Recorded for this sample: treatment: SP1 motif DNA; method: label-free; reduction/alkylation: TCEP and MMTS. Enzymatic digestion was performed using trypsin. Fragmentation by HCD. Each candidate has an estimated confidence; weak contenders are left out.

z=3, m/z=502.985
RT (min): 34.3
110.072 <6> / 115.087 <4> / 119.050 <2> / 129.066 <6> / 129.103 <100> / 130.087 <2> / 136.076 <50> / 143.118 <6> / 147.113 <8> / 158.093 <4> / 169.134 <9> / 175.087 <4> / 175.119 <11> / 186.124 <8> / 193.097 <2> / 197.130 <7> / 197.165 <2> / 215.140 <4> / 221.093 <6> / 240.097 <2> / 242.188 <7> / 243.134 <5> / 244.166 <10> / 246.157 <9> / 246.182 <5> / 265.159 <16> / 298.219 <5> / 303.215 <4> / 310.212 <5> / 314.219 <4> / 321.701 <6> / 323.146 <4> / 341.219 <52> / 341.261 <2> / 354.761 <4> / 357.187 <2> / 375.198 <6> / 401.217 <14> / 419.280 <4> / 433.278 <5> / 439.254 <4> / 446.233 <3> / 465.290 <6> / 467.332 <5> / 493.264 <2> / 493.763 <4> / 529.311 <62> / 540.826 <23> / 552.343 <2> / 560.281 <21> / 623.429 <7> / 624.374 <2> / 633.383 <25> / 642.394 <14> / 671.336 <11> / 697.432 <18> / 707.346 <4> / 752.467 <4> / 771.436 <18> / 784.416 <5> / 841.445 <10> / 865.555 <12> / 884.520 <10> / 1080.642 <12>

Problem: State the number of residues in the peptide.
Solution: It has 13 residues.

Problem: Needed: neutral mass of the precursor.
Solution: 1505.933 Da, which is the difference m/z − 1.00728 multiplied by 3.

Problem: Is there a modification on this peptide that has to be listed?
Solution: No, nothing to report.

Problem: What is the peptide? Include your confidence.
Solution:
1. IKGKPVLELPERK, near certain, 99%

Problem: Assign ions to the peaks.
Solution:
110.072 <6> ? / 115.087 <4> ? / 119.050 <2> ? / 129.066 <6> ? / 129.103 <100> y1-H2O / 130.087 <2> y1-NH3 / 136.076 <50> ? / 143.118 <6> ? / 147.113 <8> y1 / 158.093 <4> ? / 169.134 <9> ? / 175.087 <4> ? / 175.119 <11> ? / 186.124 <8> ? / 193.097 <2> ? / 197.130 <7> ? / 197.165 <2> ? / 215.140 <4> ? / 221.093 <6> ? / 240.097 <2> ? / 242.188 <7> b2 / 243.134 <5> ? / 244.166 <10> ? / 246.157 <9> ? / 246.182 <5> ? / 265.159 <16> y4^2+ / 298.219 <5> ? / 303.215 <4> y2 / 310.212 <5> int. PVL / 314.219 <4> int. KGK / 321.701 <6> y5^2+ / 323.146 <4> ? / 341.219 <52> ? / 341.261 <2> ? / 354.761 <4> ? / 357.187 <2> ? / 375.198 <6> ? / 401.217 <14> ? / 419.280 <4> ? / 433.278 <5> b8^2+ / 439.254 <4> int. PVLE / 446.233 <3> ? / 465.290 <6> y12^3+ / 467.332 <5> ? / 493.264 <2> ? / 493.763 <4> ? / 529.311 <62> y4 / 540.826 <23> y9^2+ / 552.343 <2> int. PVLEL / 560.281 <21> ? / 623.429 <7> b6 / 624.374 <2> ? / 633.383 <25> y11^2+ / 642.394 <14> y5 / 671.336 <11> ? / 697.432 <18> y12^2+ / 707.346 <4> ? / 752.467 <4> ? / 771.436 <18> y6 / 784.416 <5> ? / 841.445 <10> ? / 865.555 <12> b8 / 884.520 <10> y7 / 1080.642 <12> y9